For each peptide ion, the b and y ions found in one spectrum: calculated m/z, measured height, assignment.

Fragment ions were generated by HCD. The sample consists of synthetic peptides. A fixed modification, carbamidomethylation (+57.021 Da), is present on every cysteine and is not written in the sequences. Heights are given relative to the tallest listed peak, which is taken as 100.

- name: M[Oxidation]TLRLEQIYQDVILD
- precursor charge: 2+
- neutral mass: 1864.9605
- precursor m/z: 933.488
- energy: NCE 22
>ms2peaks
247.13|7 y2+; 360.21|9 y3+; 459.28|2 y4+; 501.28|2 b8++; 574.31|2 y5+; 582.81|5 b9++; 646.84|11 b10++; 702.37|3 y6+;
704.35|100 b11++; 753.88|94 b12++; 760.40|4 b6+; 810.43|58 b13++; 865.43|5 y7+; 866.97|15 b14++; 888.46|5 b7+; 1001.54|23 b8+;
1164.61|10 b9+; 1292.67|5 b10+; 1407.69|3 b11+; 1506.76|10 b12+; 1619.85|3 b13+
END

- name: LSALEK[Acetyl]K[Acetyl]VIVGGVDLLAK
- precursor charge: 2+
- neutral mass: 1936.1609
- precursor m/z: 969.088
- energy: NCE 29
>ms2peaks
147.11|7 y1+; 201.12|3 b2+; 218.15|18 y2+; 272.16|18 b3+; 331.23|14 y3+; 385.24|8 b4+; 444.32|14 y4+; 514.29|8 b5+;
559.34|13 y5+; 658.41|4 y6+; 684.39|13 b6+; 712.45|9 y13++; 715.43|21 y7+; 772.46|100 y8+; 854.50|23 b7+; 871.52|62 y9+;
953.57|26 b8+; 984.61|74 y10+; 1066.65|9 b9+; 1083.68|62 y11+; 1165.72|6 b10+; 1222.74|1 b11+; 1253.78|38 y12+; 1423.89|17 y13+;
1552.93|10 y14+
END

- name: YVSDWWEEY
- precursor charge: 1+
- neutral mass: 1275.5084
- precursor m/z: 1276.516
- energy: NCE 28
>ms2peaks
182.08|9 y1+; 263.14|28 b2+; 311.12|14 y2+; 440.17|9 y3+; 465.20|68 b4+; 626.25|32 y4+; 651.28|100 b5+; 812.33|13 y5+;
837.36|94 b6+; 966.40|55 b7+; 1014.38|2 y7+; 1095.44|25 b8+; 1113.45|2 y8+
END

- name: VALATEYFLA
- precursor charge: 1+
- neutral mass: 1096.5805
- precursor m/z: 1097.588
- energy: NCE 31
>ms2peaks
171.11|39 b2+; 203.14|22 y2+; 284.20|100 b3+; 350.21|9 y3+; 355.23|59 b4+; 456.28|24 b5+; 585.32|97 b6+; 748.39|79 b7+;
895.46|30 b8+
END

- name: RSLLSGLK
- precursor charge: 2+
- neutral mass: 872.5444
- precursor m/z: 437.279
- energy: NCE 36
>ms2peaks
147.11|48 y1+; 244.14|2 b2+; 260.20|7 y2+; 279.17|1 b5++; 317.22|4 y3+; 357.22|16 b3+; 404.25|6 y4+; 470.31|12 b4+;
517.33|2 y5+; 557.34|9 b5+; 614.36|100 b6+; 630.42|1 y6+; 717.45|3 y7+; 727.45|17 b7+
END

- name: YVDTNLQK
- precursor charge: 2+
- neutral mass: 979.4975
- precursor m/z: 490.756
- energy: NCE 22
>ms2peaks
147.11|3 y1+; 263.14|34 b2+; 275.17|2 y2+; 378.17|4 b3+; 409.22|1 y7++; 502.30|2 y4+; 603.35|7 y5+; 718.37|100 y6+;
817.44|11 y7+; 834.40|1 b7+
END